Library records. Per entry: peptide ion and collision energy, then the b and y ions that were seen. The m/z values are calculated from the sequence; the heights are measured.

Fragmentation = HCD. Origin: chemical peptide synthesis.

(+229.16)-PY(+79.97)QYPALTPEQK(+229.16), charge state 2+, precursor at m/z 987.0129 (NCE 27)
376.276	32	y1
504.334	31	y2
570.253	6	b2
698.311	23	b3
730.430	100	y4
831.477	48	y5
861.375	90	b4
944.561	15	y6
1029.464	19	b6
1112.651	68	y8
1142.548	33	b7
1243.596	17	b8
1275.715	16	y9
1469.692	14	b10
1597.750	9	b11

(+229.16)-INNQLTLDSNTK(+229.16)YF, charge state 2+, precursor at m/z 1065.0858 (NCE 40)
343.254	99	b1
457.297	71	b2
571.340	64	b3
686.407	36	y3
699.399	100	b4
787.455	25	y4
812.483	39	b5
901.498	15	y5
913.530	33	b6
988.530	40	y6
1026.615	9	b7
1103.557	10	y7
1141.641	30	b8
1216.641	8	y8
1317.689	9	y9
1342.716	5	b10

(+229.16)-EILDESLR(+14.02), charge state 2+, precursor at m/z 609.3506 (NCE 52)
189.135	96	y1
302.219	7	y2
359.213	100	b1
389.251	15	y3
472.297	52	b2
518.293	22	y4
585.381	16	b3
633.320	2	y5
700.408	55	b4
746.404	2	y6
829.450	7	b5
859.488	2	y7

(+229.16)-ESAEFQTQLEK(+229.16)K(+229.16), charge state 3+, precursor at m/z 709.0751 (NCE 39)
359.213	51	b1
367.270	27	y2^2
376.276	51	y1
431.792	10	y3^2
446.245	27	b2
488.334	14	y4^2
517.282	34	b3
552.363	9	y5^2
602.887	16	y6^2
646.325	100	b4
666.916	10	y7^2
733.534	20	y2
740.450	14	y8^2
793.393	38	b5
804.972	8	y9^2
840.490	6	y10^2
862.576	22	y3
875.475	8	b11^2
884.006	16	y11^2
921.452	25	b6
975.660	13	y4
1022.499	12	b7
1103.719	6	y5
1150.558	8	b8
1204.767	10	y6
1263.642	4	b9
1332.825	2	y7
1392.684	4	b10

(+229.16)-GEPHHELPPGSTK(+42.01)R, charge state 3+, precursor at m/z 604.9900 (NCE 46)
175.119	20	y1
287.192	16	b1
325.677	4	b4^2
344.193	7	y6^2
345.224	6	y2
392.719	3	y7^2
394.206	10	b5^2
416.234	95	b2
446.272	3	y3
458.727	11	b6^2
513.287	38	b3
533.304	3	y4
590.326	15	y5
650.346	100	b4
687.378	29	y6
784.431	41	y7
787.405	2	b5
897.515	8	y8
1026.558	4	y9

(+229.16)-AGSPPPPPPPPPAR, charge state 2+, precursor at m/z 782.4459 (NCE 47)
175.119	24	y1
246.156	2	y2
301.207	48	b1
343.209	8	y3
358.229	72	b2
366.214	17	y7^2
414.740	11	y8^2
440.262	25	y4
445.261	100	b3
463.266	4	y9^2
537.314	47	y5
542.314	13	b4
634.367	57	y6
639.366	4	b5
731.420	51	y7
828.473	45	y8
925.525	32	y9
1022.578	15	y10
1119.631	7	y11
1263.684	3	y13
1389.773	1	b13

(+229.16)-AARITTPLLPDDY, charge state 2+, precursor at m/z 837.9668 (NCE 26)
297.108	4	y2
301.207	3	b1
412.135	4	y3
509.188	100	y4
527.335	17	b8^2
528.346	1	b3
583.877	85	b9^2
622.272	12	y5
632.403	7	b10^2
641.430	1	b4
689.916	55	b11^2
742.477	2	b5
747.430	99	b12^2
832.409	11	y7
843.525	13	b6
933.456	2	y8
1053.662	11	b8
1166.746	73	b9
1374.726	2	y12

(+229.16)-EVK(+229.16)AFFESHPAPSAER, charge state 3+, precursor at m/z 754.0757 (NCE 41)
175.119	43	y1
280.145	4	y5^2
304.162	2	y2
359.213	31	b1
375.199	4	y3
408.273	13	b3^2
443.792	19	b4^2
458.281	12	b2
462.231	5	y4
517.326	26	b5^2
559.283	32	y5
590.860	18	b6^2
614.291	1	y11^2
630.321	12	y6
655.381	44	b7^2
698.897	25	b8^2
727.373	100	y7
767.427	7	b9^2
815.539	10	b3
851.472	2	b11^2
864.432	9	y8
886.576	6	b4
901.973	2	y14^2
951.464	10	y9
1033.645	5	b5
1043.554	3	b15^2
1080.507	4	y10
1180.713	2	b6
1227.575	4	y11
1309.756	4	b7
1374.644	1	y12
1396.788	2	b8
1445.681	3	y13

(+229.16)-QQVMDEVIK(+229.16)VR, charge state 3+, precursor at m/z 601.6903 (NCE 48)
175.119	100	y1
274.187	17	y2
316.226	3	y3^2
358.229	79	b1
422.303	10	y5^2
486.287	94	b2
486.824	10	y6^2
585.356	33	b3
609.858	3	y8^2
631.445	6	y3
716.396	8	b4
744.529	5	y4
831.423	35	b5
843.598	6	y5
960.466	12	b6
972.640	7	y6
1059.534	4	b7
1087.667	6	y7
1218.708	6	y8

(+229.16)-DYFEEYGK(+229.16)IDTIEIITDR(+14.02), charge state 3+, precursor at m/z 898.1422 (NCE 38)
189.135	100	y1
304.162	7	y2
345.197	40	b1
405.209	6	y3
508.260	21	b2
518.293	9	y4
631.377	16	y5
655.329	16	b3
745.882	23	b8^2
760.420	13	y6
780.464	8	y11^2
784.371	19	b4
802.424	13	b9^2
808.975	10	y12^2
859.938	43	b10^2
890.506	21	y13^2
910.461	23	b11^2
913.414	29	b5
955.028	6	y14^2
967.003	16	b12^2
974.552	34	y8
1031.525	39	b13^2
1076.477	9	b6
1088.067	13	b14^2
1089.579	14	y9
1093.083	7	y16^2
1133.499	5	b7
1174.615	9	y17^2
1202.663	10	y10
1252.646	7	b17^2

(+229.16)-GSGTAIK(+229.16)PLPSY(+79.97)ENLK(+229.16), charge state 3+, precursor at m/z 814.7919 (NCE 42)
287.192	13	b1
374.224	10	b2
376.276	63	y1
431.245	9	b3
489.360	24	y2
532.293	35	b4
537.340	100	b7^2
580.284	8	y7^2
585.866	14	b8^2
603.330	63	b5
642.408	32	b9^2
716.414	46	b6
732.445	14	y4
734.450	10	b11^2
975.475	5	y5
977.508	3	b14^2
1062.507	6	y6
1073.672	15	b7
1159.560	28	y7
1272.644	4	y8
1283.809	4	b9
1369.697	12	y9